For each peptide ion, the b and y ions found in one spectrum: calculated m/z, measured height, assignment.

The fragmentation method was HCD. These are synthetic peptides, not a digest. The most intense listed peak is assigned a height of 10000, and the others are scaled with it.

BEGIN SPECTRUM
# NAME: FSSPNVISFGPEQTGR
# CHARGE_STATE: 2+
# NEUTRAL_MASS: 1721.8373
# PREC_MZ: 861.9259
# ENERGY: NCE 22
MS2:
1) [175.119:88] "y1"
2) [232.140:414] "y2"
3) [235.108:84] "b2"
4) [322.140:50] "b3"
5) [333.188:497] "y3"
6) [461.247:293] "y4"
7) [533.235:365] "b5"
8) [632.304:2754] "b6"
9) [687.342:1600] "y6"
10) [701.360:9326] "y13^2"
11) [744.363:5151] "y7"
12) [744.876:4470] "y14^2"
13) [745.388:7451] "b7"
14) [788.392:395] "y15^2"
15) [832.420:929] "b8"
16) [891.432:2571] "y8"
17) [978.464:10000] "y9"
18) [979.488:3735] "b9"
19) [1036.510:645] "b10"
20) [1091.548:5825] "y10"
21) [1190.616:516] "y11"
22) [1304.659:214] "y12"
23) [1390.664:98] "b13"
24) [1401.712:364] "y13"
25) [1491.711:78] "b14"
END SPECTRUM

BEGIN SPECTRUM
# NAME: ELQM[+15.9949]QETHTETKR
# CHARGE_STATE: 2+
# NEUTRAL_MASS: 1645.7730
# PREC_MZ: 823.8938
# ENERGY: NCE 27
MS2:
1) [175.119:8867] "y1"
2) [371.193:2666] "b3"
3) [404.262:3591] "y3"
4) [518.228:2448] "b4"
5) [533.304:3313] "y4"
6) [634.352:5547] "y5"
7) [638.801:5576] "y10^2"
8) [702.830:10000] "y11^2"
9) [759.372:4399] "y12^2"
10) [771.411:4011] "y6"
11) [872.458:5566] "y7"
12) [1001.501:3494] "y8"
13) [1129.560:4382] "y9"
14) [1276.595:3311] "y10"
15) [1472.669:3542] "b12"
END SPECTRUM

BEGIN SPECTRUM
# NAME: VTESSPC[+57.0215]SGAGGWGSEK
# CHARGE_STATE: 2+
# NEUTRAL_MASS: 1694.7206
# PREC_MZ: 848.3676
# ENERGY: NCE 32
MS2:
1) [147.113:392] "y1"
2) [201.123:1500] "b2"
3) [276.155:259] "y2"
4) [330.166:378] "b3"
5) [363.187:555] "y3"
6) [417.198:316] "b4"
7) [420.209:1427] "y4"
8) [468.215:739] "y10^2"
9) [504.230:153] "b5"
10) [548.230:210] "y11^2"
11) [596.756:4424] "y12^2"
12) [606.288:897] "y5"
13) [640.272:612] "y13^2"
14) [663.310:1002] "y6"
15) [720.331:2576] "y7"
16) [761.313:100] "b7"
17) [791.368:865] "y8"
18) [848.390:2781] "y9"
19) [905.367:59] "b9"
20) [935.422:3093] "y10"
21) [1095.452:1544] "y11"
22) [1192.505:10000] "y12"
23) [1279.537:1708] "y13"
24) [1366.569:1626] "y14"
25) [1495.612:640] "y15"
26) [1596.659:148] "y16"
END SPECTRUM

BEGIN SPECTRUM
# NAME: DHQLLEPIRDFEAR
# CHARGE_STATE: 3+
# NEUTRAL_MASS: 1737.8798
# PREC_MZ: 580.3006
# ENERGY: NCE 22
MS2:
1) [175.119:259] "y1"
2) [246.156:3379] "y2"
3) [253.093:7881] "b2"
4) [381.152:2411] "b3"
5) [494.236:1164] "b4"
6) [502.270:3232] "y8^2"
7) [522.267:301] "y4"
8) [551.804:110] "b9^2"
9) [566.791:1843] "y9^2"
10) [607.320:613] "b5"
11) [609.317:380] "b10^2"
12) [623.333:3625] "y10^2"
13) [637.294:83] "y5"
14) [679.875:5576] "y11^2"
15) [682.852:80] "b11^2"
16) [736.362:764] "b6"
17) [743.904:10000] "y12^2"
18) [747.373:2646] "b12^2"
19) [782.891:165] "b13^2"
END SPECTRUM

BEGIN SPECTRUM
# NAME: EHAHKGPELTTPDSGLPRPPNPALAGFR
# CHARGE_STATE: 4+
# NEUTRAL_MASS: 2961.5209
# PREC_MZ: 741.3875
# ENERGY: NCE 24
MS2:
1) [175.119:137] "y1"
2) [267.109:1418] "b2"
3) [338.146:544] "b3"
4) [366.214:139] "y7^2"
5) [443.712:353] "b8^2"
6) [450.246:86] "y4"
7) [475.205:337] "b4"
8) [500.254:729] "b9^2"
9) [550.778:1118] "b10^2"
10) [563.330:113] "y5"
11) [587.985:5400] "y17^3"
12) [601.302:5342] "b11^2"
13) [603.300:279] "b5"
14) [621.667:1360] "y18^3"
15) [646.865:2642] "y12^2"
16) [649.828:110] "b12^2"
17) [660.321:119] "b6"
18) [703.407:299] "y13^2"
19) [707.341:519] "b13^2"
20) [731.917:1270] "y14^2"
21) [744.710:110] "b21^3"
22) [750.857:309] "b14^2"
23) [775.434:2351] "y15^2"
24) [779.368:117] "b15^2"
25) [830.115:301] "y24^3"
26) [832.947:1016] "y16^2"
27) [835.910:404] "b16^2"
28) [875.801:388] "y25^3"
29) [881.473:10000] "y17^2"
30) [899.480:807] "y26^3"
31) [931.997:1268] "y18^2"
32) [945.167:584] "y27^3"
33) [982.521:789] "y19^2"
34) [999.501:269] "b9"
35) [1039.063:200] "y20^2"
36) [1039.568:281] "y10"
37) [1100.548:285] "b10"
38) [1201.596:730] "b11"
END SPECTRUM

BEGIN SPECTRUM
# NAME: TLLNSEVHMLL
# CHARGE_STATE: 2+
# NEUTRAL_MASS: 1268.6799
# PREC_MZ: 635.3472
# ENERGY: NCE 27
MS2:
1) [132.102:1583] "y1"
2) [215.139:10000] "b2"
3) [245.186:2035] "y2"
4) [328.223:1206] "b3"
5) [442.266:392] "b4"
6) [447.738:954] "b8^2"
7) [513.285:2499] "y4"
8) [528.281:1432] "y9^2"
9) [612.354:826] "y5"
10) [741.396:795] "y6"
11) [828.428:2225] "y7"
12) [894.468:784] "b8"
13) [942.471:5229] "y8"
14) [1055.555:7871] "y9"
15) [1138.593:518] "b10"
END SPECTRUM

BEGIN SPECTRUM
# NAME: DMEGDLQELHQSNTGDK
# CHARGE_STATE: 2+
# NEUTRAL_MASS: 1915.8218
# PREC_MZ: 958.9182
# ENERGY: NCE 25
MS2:
1) [147.113:1582] "y1"
2) [247.075:2659] "b2"
3) [262.140:743] "y2"
4) [319.161:2372] "y3"
5) [376.117:1428] "b3"
6) [420.209:2781] "y4"
7) [534.252:2074] "y5"
8) [548.166:3652] "b5"
9) [621.284:5430] "y6"
10) [661.250:3711] "b6"
11) [685.339:6914] "y12^2"
12) [742.852:834] "y13^2"
13) [749.342:7173] "y7"
14) [771.363:5498] "y14^2"
15) [789.308:1947] "b7"
16) [835.884:5249] "y15^2"
17) [885.865:659] "b16^2"
18) [886.401:10000] "y8"
19) [901.405:6377] "y16^2"
20) [918.351:3572] "b8"
21) [999.485:6299] "y9"
22) [1031.435:2268] "b9"
23) [1128.528:5371] "y10"
24) [1168.494:3770] "b10"
25) [1256.587:3943] "y11"
26) [1296.552:2642] "b11"
27) [1369.671:1777] "y12"
28) [1383.584:1305] "b12"
29) [1541.719:1627] "y14"
30) [1598.675:963] "b14"
31) [1770.724:1221] "b16"
END SPECTRUM

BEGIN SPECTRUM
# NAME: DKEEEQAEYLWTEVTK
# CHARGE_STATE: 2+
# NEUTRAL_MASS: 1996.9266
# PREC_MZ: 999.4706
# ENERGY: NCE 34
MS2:
1) [147.113:4592] "y1"
2) [244.129:5542] "b2"
3) [248.160:10000] "y2"
4) [347.229:5137] "y3"
5) [373.172:7378] "b3"
6) [476.271:5186] "y4"
7) [502.214:3313] "b4"
8) [561.733:602] "b9^2"
9) [577.319:8901] "y5"
10) [618.275:651] "b10^2"
11) [631.257:2522] "b5"
12) [711.315:605] "b11^2"
13) [759.316:2083] "b6"
14) [761.838:462] "b12^2"
15) [763.398:9263] "y6"
16) [830.353:2148] "b7"
17) [876.483:4324] "y7"
18) [926.418:587] "b15^2"
19) [941.957:693] "y15^2"
20) [959.395:2944] "b8"
21) [1039.546:4358] "y8"
22) [1122.459:2720] "b9"
23) [1168.589:4417] "y9"
24) [1235.543:4172] "b10"
25) [1239.626:5962] "y10"
26) [1367.684:2908] "y11"
27) [1421.622:676] "b11"
28) [1496.727:2245] "y12"
29) [1625.769:2532] "y13"
30) [1651.712:405] "b13"
31) [1754.812:1213] "y14"
END SPECTRUM

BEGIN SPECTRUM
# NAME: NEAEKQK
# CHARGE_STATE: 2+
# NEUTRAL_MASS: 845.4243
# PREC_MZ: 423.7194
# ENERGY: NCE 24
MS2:
1) [147.113:1257] "y1"
2) [244.093:4539] "b2"
3) [275.171:779] "y2"
4) [302.177:670] "y5^2"
5) [315.130:975] "b3"
6) [366.698:1482] "y6^2"
7) [403.266:1089] "y3"
8) [444.173:377] "b4"
9) [532.309:1669] "y4"
10) [572.267:127] "b5"
11) [603.346:10000] "y5"
12) [700.326:543] "b6"
13) [732.389:1125] "y6"
END SPECTRUM

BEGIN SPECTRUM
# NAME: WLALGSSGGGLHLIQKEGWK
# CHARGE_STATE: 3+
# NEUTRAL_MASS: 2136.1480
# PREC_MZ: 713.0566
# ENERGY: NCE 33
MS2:
1) [147.113:3645] "y1"
2) [300.171:6646] "b2"
3) [371.208:4319] "b3"
4) [390.214:1954] "y3"
5) [519.256:2147] "y4"
6) [647.351:2004] "y5"
7) [711.896:2219] "y13^2"
8) [755.412:2452] "y14^2"
9) [775.410:2274] "y6"
10) [798.928:1041] "y15^2"
11) [827.439:9360] "y16^2"
12) [883.981:8037] "y17^2"
13) [888.494:2343] "y7"
14) [919.500:10000] "y18^2"
15) [976.042:1995] "y19^2"
16) [1001.578:2209] "y8"
17) [1138.637:2249] "y9"
END SPECTRUM

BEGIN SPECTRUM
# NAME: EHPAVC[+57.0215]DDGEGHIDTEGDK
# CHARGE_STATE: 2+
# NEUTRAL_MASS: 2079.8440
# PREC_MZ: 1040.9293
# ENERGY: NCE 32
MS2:
1) [267.109:10000] "b2"
2) [319.161:1844] "y3"
3) [364.162:1231] "b3"
4) [435.199:1865] "b4"
5) [448.204:1060] "y4"
6) [534.267:1301] "b5"
7) [549.251:3359] "y5"
8) [664.278:2546] "y6"
9) [774.299:1155] "y14^2"
10) [777.362:1168] "y7"
11) [823.834:1208] "y15^2"
12) [859.352:1174] "y16^2"
13) [907.879:9360] "y17^2"
14) [967.877:1403] "b18^2"
15) [971.443:2039] "y9"
16) [1157.507:3171] "y11"
17) [1272.534:2632] "y12"
18) [1387.561:1868] "y13"
19) [1417.580:1035] "b13"
20) [1646.660:1156] "y15"
21) [1814.750:1990] "y17"
END SPECTRUM

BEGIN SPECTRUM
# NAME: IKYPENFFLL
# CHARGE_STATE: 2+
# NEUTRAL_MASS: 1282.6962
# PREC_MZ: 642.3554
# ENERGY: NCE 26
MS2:
1) [132.102:2471] "y1"
2) [242.186:2256] "b2"
3) [245.186:6606] "y2"
4) [392.254:346] "y3"
5) [405.250:1595] "b3"
6) [446.732:620] "b7^2"
7) [520.266:1769] "b8^2"
8) [576.808:1058] "b9^2"
9) [631.345:411] "b5"
10) [745.388:666] "b6"
11) [879.461:1752] "y7"
12) [892.456:3293] "b7"
13) [1039.525:10000] "b8"
14) [1042.524:3914] "y8"
15) [1152.609:3037] "b9"
16) [1170.619:873] "y9"
END SPECTRUM

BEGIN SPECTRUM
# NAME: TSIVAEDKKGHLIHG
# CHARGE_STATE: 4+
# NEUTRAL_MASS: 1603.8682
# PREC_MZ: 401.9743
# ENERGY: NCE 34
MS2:
1) [189.087:1353] "b2"
2) [213.098:10000] "y2"
3) [317.177:211] "y6^2"
4) [326.182:1478] "y3"
5) [335.526:216] "y9^3"
6) [381.224:564] "y7^2"
7) [402.219:548] "y11^3"
8) [435.242:329] "y12^3"
9) [439.266:1096] "y4"
10) [445.272:1207] "y8^2"
11) [472.277:588] "b5"
12) [472.937:542] "y13^3"
13) [502.785:1312] "y9^2"
14) [567.307:1112] "y10^2"
15) [576.325:713] "y5"
16) [602.825:4226] "y11^2"
17) [633.347:1562] "y6"
18) [652.359:1694] "y12^2"
19) [761.442:1194] "y7"
20) [889.537:341] "y8"
21) [1004.564:344] "y9"
22) [1133.606:247] "y10"
END SPECTRUM